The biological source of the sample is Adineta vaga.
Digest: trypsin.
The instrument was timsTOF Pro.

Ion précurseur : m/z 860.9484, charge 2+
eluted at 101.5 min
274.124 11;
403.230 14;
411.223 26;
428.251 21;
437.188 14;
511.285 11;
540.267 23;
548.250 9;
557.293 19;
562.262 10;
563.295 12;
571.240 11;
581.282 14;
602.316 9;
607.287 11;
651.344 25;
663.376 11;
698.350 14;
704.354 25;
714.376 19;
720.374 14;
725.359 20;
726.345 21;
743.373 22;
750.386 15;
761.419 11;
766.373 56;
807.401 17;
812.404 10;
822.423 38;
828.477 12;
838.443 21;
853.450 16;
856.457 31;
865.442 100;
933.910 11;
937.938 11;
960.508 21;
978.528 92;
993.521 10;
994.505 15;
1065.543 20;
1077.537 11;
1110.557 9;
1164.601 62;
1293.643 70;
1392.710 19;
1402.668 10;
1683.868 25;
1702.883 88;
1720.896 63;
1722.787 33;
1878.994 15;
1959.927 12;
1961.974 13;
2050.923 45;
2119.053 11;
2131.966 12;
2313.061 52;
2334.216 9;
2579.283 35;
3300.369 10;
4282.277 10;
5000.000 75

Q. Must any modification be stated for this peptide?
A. No, none.

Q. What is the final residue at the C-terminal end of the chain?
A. Arginine, written R.

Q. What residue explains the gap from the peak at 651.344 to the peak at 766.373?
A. For a gap of 115.029, the match is aspartate (D), with residue mass 115.027.

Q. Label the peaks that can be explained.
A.
ion	m/z
y3 +IDR	403.230
y5 +TF	651.344
y6 +D	766.373
y7 +V	865.442
y8 +I	978.528
y9 +W	1164.601
y10 +E	1293.643
y11 +V	1392.710
b4	428.251
b5 +E	557.293
b6 +W	743.373
b7 +I	856.457
y8-H2O	960.508
b4-NH3	411.223
b5-NH3	540.267
b6-H2O	725.359
b6-NH3	726.345
b7-H2O	838.443
parent	1720.896

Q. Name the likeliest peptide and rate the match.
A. {"QTVVEWIVDTFIDR": "99%"}

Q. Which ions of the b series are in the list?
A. b4, b5, b6 and b7.

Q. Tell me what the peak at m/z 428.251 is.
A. The ion observed at m/z 428.251 is b4. It represents the first 4 residues (QTVV), charge 1+.

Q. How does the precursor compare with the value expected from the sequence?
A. m/z calculated: 860.9489. Resulting error: -0.5 ppm.

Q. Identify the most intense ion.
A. The ion y7 accounts for m/z 865.442: the last 7 residues (VDTFIDR), charge 1+.